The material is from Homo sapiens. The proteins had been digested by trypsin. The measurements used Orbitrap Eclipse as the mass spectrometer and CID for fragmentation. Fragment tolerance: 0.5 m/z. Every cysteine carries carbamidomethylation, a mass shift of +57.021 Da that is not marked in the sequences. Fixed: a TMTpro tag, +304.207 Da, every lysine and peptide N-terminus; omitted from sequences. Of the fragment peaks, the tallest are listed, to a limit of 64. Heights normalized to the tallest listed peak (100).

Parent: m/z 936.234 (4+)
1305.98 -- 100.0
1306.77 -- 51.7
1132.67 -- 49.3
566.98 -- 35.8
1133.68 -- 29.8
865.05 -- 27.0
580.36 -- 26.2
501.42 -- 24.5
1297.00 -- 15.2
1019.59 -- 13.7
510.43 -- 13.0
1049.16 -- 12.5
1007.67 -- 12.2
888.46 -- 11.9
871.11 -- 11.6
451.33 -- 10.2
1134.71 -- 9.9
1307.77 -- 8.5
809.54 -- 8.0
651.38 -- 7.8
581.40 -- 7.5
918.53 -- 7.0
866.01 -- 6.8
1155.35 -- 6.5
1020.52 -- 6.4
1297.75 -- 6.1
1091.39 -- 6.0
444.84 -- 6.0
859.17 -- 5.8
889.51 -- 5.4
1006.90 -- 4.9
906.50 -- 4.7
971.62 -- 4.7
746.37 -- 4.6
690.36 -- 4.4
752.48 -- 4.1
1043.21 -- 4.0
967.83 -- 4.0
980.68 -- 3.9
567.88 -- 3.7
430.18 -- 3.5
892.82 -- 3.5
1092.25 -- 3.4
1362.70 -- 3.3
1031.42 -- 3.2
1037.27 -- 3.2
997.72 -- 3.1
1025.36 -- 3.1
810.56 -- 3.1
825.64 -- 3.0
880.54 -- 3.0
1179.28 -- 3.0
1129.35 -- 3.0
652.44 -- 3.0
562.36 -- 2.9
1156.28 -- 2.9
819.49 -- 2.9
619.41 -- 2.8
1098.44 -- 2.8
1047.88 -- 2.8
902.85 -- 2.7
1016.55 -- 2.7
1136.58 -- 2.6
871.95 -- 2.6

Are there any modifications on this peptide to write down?
Negative.

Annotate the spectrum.
y1 451.33 | b8++ 510.43 | y2-H2O 562.36 | b9++ 566.98 | y2 580.36 | y2 isotope 581.40 | b4 619.41 | y3 651.38 | y3 isotope 652.44 | b5 690.36 | y4 752.48 | y5 809.54 | y5 isotope 810.56 | b6 819.49 | y6 880.54 | b7-H2O 888.46 | b7-H2O isotope 889.51 | b7 906.50 | b18-H2O++ 1016.55 | b8 1019.59 | b8 isotope 1020.52 | b9 1132.67 | b9 isotope 1133.68 | y23++ 1305.98

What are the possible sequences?
LGGSAESLIPGFQSTQGDAFATTSFSAGTAEK
Probability: 99%

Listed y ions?
y1, y2, y3, y4, y5, y6 and y23.

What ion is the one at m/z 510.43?
The annotation at m/z 510.43 is b8++, which stands for the first 8 residues (LGGSAESL), charge 2+.